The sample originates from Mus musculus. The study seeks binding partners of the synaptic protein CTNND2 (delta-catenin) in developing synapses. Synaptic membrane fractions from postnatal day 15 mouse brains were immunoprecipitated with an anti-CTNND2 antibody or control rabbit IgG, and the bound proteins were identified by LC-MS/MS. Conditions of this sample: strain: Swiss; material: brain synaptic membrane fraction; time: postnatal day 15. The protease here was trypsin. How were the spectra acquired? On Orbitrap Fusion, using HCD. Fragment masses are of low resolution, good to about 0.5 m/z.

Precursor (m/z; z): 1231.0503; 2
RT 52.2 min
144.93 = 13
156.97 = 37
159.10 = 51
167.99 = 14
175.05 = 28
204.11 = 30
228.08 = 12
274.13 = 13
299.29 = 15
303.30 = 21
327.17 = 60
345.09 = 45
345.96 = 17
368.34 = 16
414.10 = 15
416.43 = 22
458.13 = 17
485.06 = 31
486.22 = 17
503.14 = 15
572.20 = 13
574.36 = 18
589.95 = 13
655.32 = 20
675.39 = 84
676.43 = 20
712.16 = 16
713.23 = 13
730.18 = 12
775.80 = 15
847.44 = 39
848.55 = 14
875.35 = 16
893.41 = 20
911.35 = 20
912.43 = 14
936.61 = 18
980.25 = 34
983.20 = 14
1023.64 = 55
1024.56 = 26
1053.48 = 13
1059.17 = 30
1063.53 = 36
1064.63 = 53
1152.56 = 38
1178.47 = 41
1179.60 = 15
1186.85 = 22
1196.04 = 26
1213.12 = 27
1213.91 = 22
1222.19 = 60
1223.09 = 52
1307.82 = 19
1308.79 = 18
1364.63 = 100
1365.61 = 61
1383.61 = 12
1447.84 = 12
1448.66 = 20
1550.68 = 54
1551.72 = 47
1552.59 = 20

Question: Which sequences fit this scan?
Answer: ASWASSTGYWGEDSEGDTGTIKR
Confidence: 0.99
Other contenders: none close

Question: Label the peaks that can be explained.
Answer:
175.05 → y1
303.30 → y2
327.17 → b3-H2O
345.09 → b3
503.14 → b5
572.20 → b6-H2O
574.36 → y5
589.95 → y11^2+
675.39 → y6
676.43 → y6 isotope
775.80 → y14^2+
847.44 → y8
848.55 → y8 isotope
893.41 → b9-H2O
911.35 → b9
912.43 → b9 isotope
936.61 → y17^2+
980.25 → y18^2+
1023.64 → y19^2+
1059.17 → y20^2+
1063.53 → y10
1178.47 → y11
1179.60 → y11 isotope
1222.19 → precursor-H2O^2+
1364.63 → y13
1365.61 → y13 isotope
1550.68 → y14
1551.72 → y14 isotope